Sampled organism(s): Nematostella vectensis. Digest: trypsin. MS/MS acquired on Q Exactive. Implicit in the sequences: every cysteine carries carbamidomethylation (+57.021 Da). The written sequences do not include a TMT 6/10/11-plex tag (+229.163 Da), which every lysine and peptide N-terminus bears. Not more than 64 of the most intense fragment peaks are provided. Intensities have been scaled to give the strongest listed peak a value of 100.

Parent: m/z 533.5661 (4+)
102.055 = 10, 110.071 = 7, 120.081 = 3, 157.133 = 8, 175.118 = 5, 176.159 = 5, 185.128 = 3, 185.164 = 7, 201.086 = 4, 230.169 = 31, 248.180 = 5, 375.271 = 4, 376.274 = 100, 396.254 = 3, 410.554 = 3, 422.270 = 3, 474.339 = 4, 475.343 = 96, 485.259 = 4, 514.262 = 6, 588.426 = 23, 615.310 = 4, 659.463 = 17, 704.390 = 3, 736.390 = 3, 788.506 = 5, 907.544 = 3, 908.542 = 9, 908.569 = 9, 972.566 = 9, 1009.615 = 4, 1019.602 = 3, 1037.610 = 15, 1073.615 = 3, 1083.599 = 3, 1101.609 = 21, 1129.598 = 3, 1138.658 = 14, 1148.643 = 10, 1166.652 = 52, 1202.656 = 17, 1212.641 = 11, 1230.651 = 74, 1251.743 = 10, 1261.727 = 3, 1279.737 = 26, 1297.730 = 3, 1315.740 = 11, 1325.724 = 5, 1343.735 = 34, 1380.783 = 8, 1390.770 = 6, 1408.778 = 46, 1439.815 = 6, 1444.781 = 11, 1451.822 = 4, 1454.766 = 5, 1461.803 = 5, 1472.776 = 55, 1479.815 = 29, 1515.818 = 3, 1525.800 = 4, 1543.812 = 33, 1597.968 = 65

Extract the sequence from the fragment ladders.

Converting the precursor at m/z 533.5661 (4+) to neutral mass gives 2130.235 Da.

The y series is read from the C-terminus and starts from water plus a proton (19.018):
y1 376.274: +357.256 = K(+229.16)
y2 475.343: +99.069 = V
y3 588.426: +113.083 = L/I
y4 659.463: +71.037 = A
y5 788.506: +129.043 = E
Last y -> MH+ (whole peptide): 1342.74 = an unresolved gap

b series, read from the N-terminus, starting from a proton (1.007):
b2 514.262: +513.255 = maybe H + M(+15.99), after taking off the terminal +229.16; order not shown
b3 615.310: +101.048 = T
b4 972.566: +357.256 = K(+229.16)
b5 1101.609: +129.043 = E
b6 1230.651: +129.042 = E
b7 1343.735: +113.084 = L/I
b8 1472.776: +129.041 = E
b9 1543.812: +71.036 = A
Last b -> MH+ - H2O (whole peptide): 569.42 = an unresolved gap

Reading, N- to C-terminus: <513.255>TKEELEALVK (unresolved stretches are given as masses). Each L may be isoleucine.

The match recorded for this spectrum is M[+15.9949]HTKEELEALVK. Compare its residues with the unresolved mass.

- [+229.1629]-M[+15.9949]H: calculated 513.257, observed 513.255
Peptide mass: 2130.233 Da (calculated).

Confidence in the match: confident
Explained peaks: 102.055 [E immonium]; 110.071 [H immonium]; 157.133 [AL-CO internal]; 185.128 [AL internal]; 201.086 [EA internal]; 230.169 [cleaved tag]; 376.274 [y1]; 475.343 [y2]; 514.262 [b2]; 588.426 [y3]; 615.310 [b3]; 659.463 [y4]; 788.506 [y5]; 908.569 [b4-CH4SO]; 972.566 [b4]; 1037.610 [b5-CH4SO]; 1073.615 [a5]; 1083.599 [b5-H2O]; 1101.609 [b5]; 1166.652 [b6-CH4SO]; 1202.656 [a6]; 1212.641 [b6-H2O]; 1230.651 [b6]; 1279.737 [b7-CH4SO]; 1315.740 [a7]; 1325.724 [b7-H2O]; 1343.735 [b7]; 1408.778 [b8-CH4SO]; 1444.781 [a8]; 1454.766 [b8-H2O]; 1472.776 [b8]; 1479.815 [b9-CH4SO]; 1515.818 [a9]; 1525.800 [b9-H2O]; 1543.812 [b9]